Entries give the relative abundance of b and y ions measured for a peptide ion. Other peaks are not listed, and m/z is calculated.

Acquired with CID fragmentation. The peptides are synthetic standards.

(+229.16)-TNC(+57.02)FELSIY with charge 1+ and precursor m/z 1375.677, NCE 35
[445.261,33] (b2) | [605.291,167] (b3) | [752.360,200] (b4) | [881.402,1000] (b5) | [994.487,633] (b6) | [1081.519,867] (b7) | [1194.603,333] (b8)

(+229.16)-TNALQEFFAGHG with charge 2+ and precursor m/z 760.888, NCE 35
[213.098,10] (y2) | [270.120,60] (y3) | [331.218,30] (b1) | [341.157,100] (y4) | [382.672,20] (y7^2) | [445.261,60] (b2) | [446.701,20] (y8^2) | [488.225,150] (y5) |
[503.243,30] (y9^2) | [516.298,130] (b3) | [538.762,60] (y10^2) | [629.382,260] (b4) | [635.294,170] (y6) | [723.372,1000] (b11^2) | [886.483,440] (b6) | [892.395,90] (y8) |
[1005.479,90] (y9) | [1033.552,370] (b7) | [1076.516,30] (y10) | [1180.620,360] (b8) | [1190.559,20] (y11) | [1251.657,590] (b9) | [1308.679,670] (b10)

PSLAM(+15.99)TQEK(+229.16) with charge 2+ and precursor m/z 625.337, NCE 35
[185.092,30] (b2) | [298.176,140] (b3) | [367.716,20] (y4^2) | [369.213,230] (b4) | [376.276,710] (y1) | [441.234,130] (y5^2) | [476.752,80] (y6^2) | [505.318,620] (y2) |
[516.249,250] (b5) | [533.294,290] (y7^2) | [576.810,260] (y8^2) | [633.377,380] (y3) | [734.425,1000] (y4) | [745.355,150] (b7) | [874.398,180] (b8) | [881.460,560] (y5) |
[952.497,390] (y6) | [1065.581,50] (y7) | [1152.613,30] (y8)

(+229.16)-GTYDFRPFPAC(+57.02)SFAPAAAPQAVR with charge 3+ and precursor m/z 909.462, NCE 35
[388.239,10] (b2) | [440.754,10] (y9^2) | [473.283,20] (y4) | [485.253,10] (b6^2) | [533.780,10] (b7^2) | [570.336,40] (y5) | [593.322,10] (y12^2) | [641.373,10] (y6) |
[666.330,490] (b4) | [673.338,10] (y13^2) | [691.359,10] (b10^2) | [708.856,10] (y14^2) | [712.410,20] (y7) | [757.383,20] (y15^2) | [771.374,30] (b11^2) | [783.447,10] (y8) |
[813.398,20] (b5) | [814.890,60] (b12^2) | [879.443,70] (y17^2) | [880.500,180] (y9) | [888.424,300] (b13^2) | [923.943,80] (b14^2) | [951.537,50] (y10) | [1007.988,30] (b16^2) |
[1031.028,1000] (y19^2) | [1043.506,20] (b17^2) | [1079.025,80] (b18^2) | [1088.542,20] (y20^2) | [1098.605,20] (y11) | [1127.551,20] (b19^2) | [1185.637,20] (y12) | [1191.581,20] (b20^2) |
[1213.620,10] (b8) | [1220.597,20] (y22^2) | [1276.633,40] (b22^2) | [1513.758,20] (y15) | [1757.879,20] (y17)

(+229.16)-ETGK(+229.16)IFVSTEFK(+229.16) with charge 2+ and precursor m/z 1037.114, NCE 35
[359.213,60] (b1) | [376.276,240] (y1) | [460.260,50] (b2) | [517.282,30] (b3) | [523.344,530] (y2) | [567.850,70] (b6^2) | [617.384,100] (b7^2) | [652.387,180] (y3) |
[660.900,70] (b8^2) | [711.424,40] (b9^2) | [753.434,210] (y4) | [775.945,230] (b10^2) | [778.976,90] (y9^2) | [807.487,180] (y10^2) | [840.466,840] (y5) | [849.479,190] (b11^2) |
[858.011,1000] (y11^2) | [874.540,630] (b4) | [939.535,310] (y6) | [987.624,550] (b5) | [1086.603,530] (y7) | [1134.692,520] (b6) | [1199.687,390] (y8) | [1233.761,600] (b7) |
[1320.793,160] (b8) | [1421.840,50] (b9) | [1550.883,380] (b10) | [1556.945,30] (y9) | [1613.967,100] (y10) | [1697.951,190] (b11) | [1715.014,170] (y11)

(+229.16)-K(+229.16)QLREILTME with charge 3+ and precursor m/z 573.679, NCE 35
[279.101,150] (y2) | [294.218,38] (b1^2) | [358.247,50] (b2^2) | [380.149,25] (y3) | [414.789,50] (b3^2) | [492.840,50] (b4^2) | [493.233,62] (y4) | [557.361,288] (b5^2) |
[587.428,12] (b1) | [606.317,125] (y5) | [613.903,288] (b6^2) | [670.445,888] (b7^2) | [715.487,25] (b2) | [720.969,1000] (b8^2) | [786.489,625] (b9^2) | [891.460,12] (y7) |
[1004.544,12] (y8) | [1132.603,12] (y9)

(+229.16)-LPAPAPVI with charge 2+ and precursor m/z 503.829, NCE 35
[328.223,700] (y3) | [343.254,44] (b1) | [496.313,167] (y5) | [511.344,178] (b3) | [664.403,44] (y7) | [679.434,1000] (b5) | [875.555,56] (b7)

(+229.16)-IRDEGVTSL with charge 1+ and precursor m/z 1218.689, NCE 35
[343.254,30] (b1) | [499.355,270] (b2) | [614.382,1000] (b3) | [743.425,660] (b4) | [800.446,50] (b5) | [876.442,130] (y8) | [899.515,140] (b6) | [1000.562,140] (b7) |
[1087.594,470] (b8)

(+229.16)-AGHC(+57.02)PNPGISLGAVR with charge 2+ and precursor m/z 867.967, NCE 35
[301.207,70] (b1) | [345.224,20] (y3) | [358.229,130] (b2) | [402.246,40] (y4) | [435.264,30] (y9^2) | [495.288,220] (b3) | [510.748,60] (b8^2) | [515.330,40] (y5) |
[567.290,70] (b9^2) | [602.362,220] (y6) | [610.806,50] (b10^2) | [620.827,10] (y12^2) | [655.318,400] (b4) | [667.348,30] (b11^2) | [689.356,40] (y13^2) | [695.859,160] (b12^2) |
[715.446,30] (y7) | [717.867,100] (y14^2) | [731.377,90] (b13^2) | [752.371,70] (b5) | [772.468,70] (y8) | [780.911,70] (b14^2) | [963.467,50] (b7) | [983.563,60] (y10) |
[1020.488,70] (b8) | [1080.616,1000] (y11) | [1133.572,130] (b9) | [1220.604,20] (b10) | [1240.647,340] (y12) | [1333.688,30] (b11) | [1377.706,120] (y13) | [1390.710,20] (b12) |
[1434.727,120] (y14) | [1461.747,40] (b13) | [1560.815,120] (b14)

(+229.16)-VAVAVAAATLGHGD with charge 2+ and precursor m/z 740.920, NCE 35
[328.125,360] (y3) | [329.239,230] (b1) | [371.180,350] (y8^2) | [385.147,280] (y4) | [400.276,260] (b2) | [456.233,10] (y10^2) | [491.751,20] (y11^2) | [498.231,220] (y5) |
[499.344,400] (b3) | [541.285,20] (y12^2) | [570.381,620] (b4) | [576.804,40] (y13^2) | [599.278,280] (y6) | [645.890,950] (b12^2) | [669.450,1000] (b5) | [670.315,410] (y7) |
[674.401,850] (b13^2) | [741.353,20] (y8) | [811.524,760] (b7) | [812.390,440] (y9) | [882.561,860] (b8) | [911.458,120] (y10) | [982.495,190] (y11) | [983.609,640] (b9) |
[1081.564,100] (y12) | [1096.693,50] (b10) | [1152.601,230] (y13) | [1153.714,1000] (b11)

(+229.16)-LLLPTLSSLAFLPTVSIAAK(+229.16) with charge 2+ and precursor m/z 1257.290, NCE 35
[376.276,30] (y1) | [447.313,20] (y2) | [456.338,480] (b2) | [518.350,50] (y3) | [569.422,1000] (b3) | [631.434,10] (y4) | [666.475,30] (b4) | [718.466,50] (y5) |
[730.458,10] (y12^2) | [767.523,210] (b5) | [773.974,30] (y13^2) | [817.534,20] (y6) | [874.032,10] (y15^2) | [880.607,330] (b6) | [918.582,10] (y7) | [967.639,320] (b7) |
[973.082,10] (y17^2) | [1015.635,470] (y8) | [1054.671,270] (b8) | [1086.166,10] (y19^2) | [1128.719,180] (y9) | [1167.755,370] (b9) | [1238.792,370] (b10) | [1275.787,100] (y10) |
[1346.824,120] (y11) | [1385.861,120] (b11) | [1459.909,20] (y12) | [1498.945,210] (b12) | [1546.941,20] (y13) | [1633.973,90] (y14) | [1945.157,200] (y17)

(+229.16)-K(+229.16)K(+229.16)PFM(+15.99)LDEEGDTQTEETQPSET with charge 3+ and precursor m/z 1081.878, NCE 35
[433.193,90] (y4) | [782.480,70] (b7^2) | [847.002,10] (b8^2) | [911.523,30] (b9^2) | [940.034,20] (b10^2) | [944.686,20] (b2) | [997.547,110] (b11^2) | [1021.432,10] (y9) |
[1041.739,20] (b3) | [1048.071,20] (b12^2) | [1112.100,40] (b13^2) | [1162.624,30] (b14^2) | [1227.146,100] (b15^2) | [1291.667,140] (b16^2) | [1329.102,10] (y21^2) | [1342.191,110] (b17^2) |
[1365.565,20] (y12) | [1406.220,1000] (b18^2) | [1563.954,20] (b7)

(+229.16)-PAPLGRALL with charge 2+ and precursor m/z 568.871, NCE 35
[245.186,47] (y2) | [370.245,302] (y7^2) | [398.260,721] (b2) | [411.263,721] (b6^2) | [446.782,349] (b7^2) | [472.324,23] (y4) | [495.313,70] (b3) | [503.324,860] (b8^2) |
[529.346,70] (y5) | [608.397,233] (b4) | [642.430,23] (y6) | [665.418,116] (b5) | [739.482,1000] (y7) | [810.520,186] (y8)